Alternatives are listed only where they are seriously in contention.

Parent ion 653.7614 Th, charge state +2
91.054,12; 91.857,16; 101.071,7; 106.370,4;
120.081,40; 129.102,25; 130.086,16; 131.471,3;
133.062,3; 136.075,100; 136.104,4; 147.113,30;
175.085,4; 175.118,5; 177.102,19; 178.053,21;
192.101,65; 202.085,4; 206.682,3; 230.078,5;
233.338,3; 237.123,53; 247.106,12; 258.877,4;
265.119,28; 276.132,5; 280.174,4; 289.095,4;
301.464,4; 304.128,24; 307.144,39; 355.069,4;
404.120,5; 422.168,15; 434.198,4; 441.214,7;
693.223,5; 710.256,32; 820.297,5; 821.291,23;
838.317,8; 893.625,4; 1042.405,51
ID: YTGFQC(+57.02)QDC(+57.02)K [very high, 99%]
PTMs: carbamidomethylation on C6 and carbamidomethylation on C9; Formula: C54H79N15O19S2; Monoisotopic mass: 1305.5118 Da; Precursor error: -2.7 ppm; Intensity explained: 72%; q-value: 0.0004; Protein: Protein kinase C-like 1 (PKC1, P24583); Location: 437-446
Labelled peaks: y1 = 147.113, y2 = 307.144, y3 = 422.168, y5 = 710.256, y6 = 838.317, y8 = 1042.405, b2 = 265.119, y1-H2O = 129.102, y1-NH3 = 130.086, y5-NH3 = 693.223, y6-H2O = 820.297, y6-NH3 = 821.291, b2-H2O = 247.106, b3-H2O = 304.128, a2 = 237.123, int FQ = 276.132, int QC(+57.02) = 289.095, int C(+57.02)QD = 404.120, imm. Q = 101.071, imm. F = 120.081, imm. Y = 136.075

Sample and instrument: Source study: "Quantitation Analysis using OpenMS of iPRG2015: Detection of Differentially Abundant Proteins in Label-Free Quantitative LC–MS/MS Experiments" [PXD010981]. The sample was taken from Saccharomyces cerevisiae. Benchmark study testing how statistical analysis affects the detection of differentially abundant proteins in label-free LC-MS/MS. Four samples with a constant yeast tryptic digest background were spiked with six proteins at different known amounts, and each sample was analysed in three acquisitions. This project holds the OpenMS analysis exported to mzTab. Protease: trypsin. The fragmentation method was HCD, and the measurements were made on Q Exactive.